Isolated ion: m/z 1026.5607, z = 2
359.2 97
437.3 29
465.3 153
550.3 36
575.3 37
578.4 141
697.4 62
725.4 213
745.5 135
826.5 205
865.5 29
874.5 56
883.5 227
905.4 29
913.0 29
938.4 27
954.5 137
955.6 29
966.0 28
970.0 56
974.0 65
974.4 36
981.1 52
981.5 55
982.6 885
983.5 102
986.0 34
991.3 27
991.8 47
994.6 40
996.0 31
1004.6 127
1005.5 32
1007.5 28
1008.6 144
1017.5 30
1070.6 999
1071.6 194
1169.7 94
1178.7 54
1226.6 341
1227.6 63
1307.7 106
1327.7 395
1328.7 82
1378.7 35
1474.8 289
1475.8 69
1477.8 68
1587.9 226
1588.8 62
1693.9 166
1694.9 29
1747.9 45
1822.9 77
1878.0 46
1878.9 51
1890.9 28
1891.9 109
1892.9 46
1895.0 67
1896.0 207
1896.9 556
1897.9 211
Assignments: 359.2 -> y3 +LAR; 575.3 -> y5 +TD; 745.5 -> y7 +AV; 874.5 -> y8 +E; 1070.6 -> y10 +PV; 1169.7 -> y11 +V; 1226.6 -> y12 +G; 1327.7 -> y13 +T; 1474.8 -> y14 +F; 1587.9 -> y15 +L; 465.3 -> b1 +(tmtpro)-C(cam); 578.4 -> b2 +L; 725.4 -> b3 +F; 826.5 -> b4 +T; 883.5 -> b5 +G; 982.6 -> b6 +V; 1178.7 -> b8 +PV; 1307.7 -> b9 +E; 1378.7 -> b10 +A; 1477.8 -> b11 +V; 1693.9 -> b13 +TD; 1878.0 -> b15 +LA; 865.5 -> b5-H2O; 437.3 -> a1; 550.3 -> a2; 697.4 -> a3; 954.5 -> a6; 1017.5 -> precursor-H2O++; 983.5 -> b6 isotope; 1071.6 -> y10 isotope; 1227.6 -> y12 isotope; 1328.7 -> y13 isotope; 1475.8 -> y14 isotope; 1588.8 -> y15 isotope; 1694.9 -> b13 isotope; 1878.9 -> b15 isotope
Interpretation: (tmtpro)-C(cam)LFTGVPVEAVTDLAR (almost certain)
PTMs: a TMTpro tag on the N-terminus and carbamidomethylation on C1; Formula: C85[13C]7H151N21[15N]2O27S; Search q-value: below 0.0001; Source protein: Sugar phosphate isomerase/epimerase (KY5_6936, A0A291QKF3); Residues: 158-173; Protein's organism: Streptomyces formicae; Neutral mass: 2051.107 Da; Order not shown by the fragments: P7-V8, T12-D13, L14-A15

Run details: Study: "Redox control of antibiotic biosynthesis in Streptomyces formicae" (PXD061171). The sample was obtained from Streptomyces formicae. Cleaved with trypsin. The measurements used Orbitrap Eclipse as the mass spectrometer and CID for fragmentation. Fragment m/z values are accurate only to about 0.5.